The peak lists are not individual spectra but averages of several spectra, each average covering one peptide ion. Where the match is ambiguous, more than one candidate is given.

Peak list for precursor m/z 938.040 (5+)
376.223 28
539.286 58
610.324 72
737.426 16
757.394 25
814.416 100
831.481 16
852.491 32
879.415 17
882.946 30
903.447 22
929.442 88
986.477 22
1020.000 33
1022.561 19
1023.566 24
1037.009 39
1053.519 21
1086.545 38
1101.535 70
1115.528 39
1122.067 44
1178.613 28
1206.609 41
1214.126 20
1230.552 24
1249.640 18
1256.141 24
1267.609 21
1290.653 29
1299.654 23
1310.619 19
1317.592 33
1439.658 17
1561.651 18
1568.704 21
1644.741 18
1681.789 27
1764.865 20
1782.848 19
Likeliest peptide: AFTSEEFTHFLEELTKQYPIVSIEDGLDESDWDGFAYQTK, 99%
Mods: none | Calculated monoisotopic mass: 4685.1650 Da | Intensity explained: 63% | Order taken from the database: A1-L11, K16-Q17, P19-I20, I23-L27, D28-E29, Q38-K40
Peak identities: y3 = 376.223, y4 = 539.286, y5 = 610.324, y6 = 757.394, y7 = 814.416, y8 = 929.442, b17++ = 1020.000, b18++ = 1101.535, y9 = 1115.528, b20++ = 1206.609, y10 = 1230.552, b21++ = 1256.141, b22-H2O++ = 1290.653, b22++ = 1299.654, b11 = 1310.619, y11 = 1317.592, b12 = 1439.658, y13 = 1561.651, b13 = 1568.704, b14 = 1681.789, b15 = 1782.848

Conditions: The sample under study is from Escherichia coli. The experiment used HCD for fragmentation.